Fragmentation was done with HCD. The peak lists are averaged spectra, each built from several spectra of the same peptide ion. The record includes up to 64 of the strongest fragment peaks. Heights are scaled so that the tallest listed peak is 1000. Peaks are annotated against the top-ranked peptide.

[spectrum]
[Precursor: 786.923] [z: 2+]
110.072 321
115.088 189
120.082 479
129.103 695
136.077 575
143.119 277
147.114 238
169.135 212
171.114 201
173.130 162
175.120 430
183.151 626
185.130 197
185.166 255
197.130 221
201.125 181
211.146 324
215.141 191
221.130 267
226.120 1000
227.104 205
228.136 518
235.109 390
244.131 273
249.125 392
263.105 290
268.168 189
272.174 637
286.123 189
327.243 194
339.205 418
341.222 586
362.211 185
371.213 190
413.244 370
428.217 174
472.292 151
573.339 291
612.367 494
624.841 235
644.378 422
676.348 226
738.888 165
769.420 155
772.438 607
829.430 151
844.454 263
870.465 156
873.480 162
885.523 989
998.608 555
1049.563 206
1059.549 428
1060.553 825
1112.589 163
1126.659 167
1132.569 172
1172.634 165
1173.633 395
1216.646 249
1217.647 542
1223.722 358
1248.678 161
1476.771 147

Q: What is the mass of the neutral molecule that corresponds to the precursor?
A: The neutral mass is 1571.831 Da, from (m/z − 1.00728) × 2.

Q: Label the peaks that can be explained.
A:
- 175.120: y1 +R
- 272.174: y2 +P
- 472.292: y4 +SI
- 573.339: y5 +T
- 644.378: y6 +A
- 772.438: y7 +Q
- 885.523: y8 +L
- 998.608: y9 +I
- 1126.659: y10 +Q
- 1223.722: y11 +P
- 612.367: y11^2
- 263.105: b2 +DF
- 235.109: a2
- 339.205: int PQI
- 120.082: imm F

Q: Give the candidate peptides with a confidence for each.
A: DFSPQILQATSIPR
Chance of being right: 99%
Next best: -

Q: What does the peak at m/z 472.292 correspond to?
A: m/z 472.292, ion y4, the last 4 residues (SIPR), charge 1+.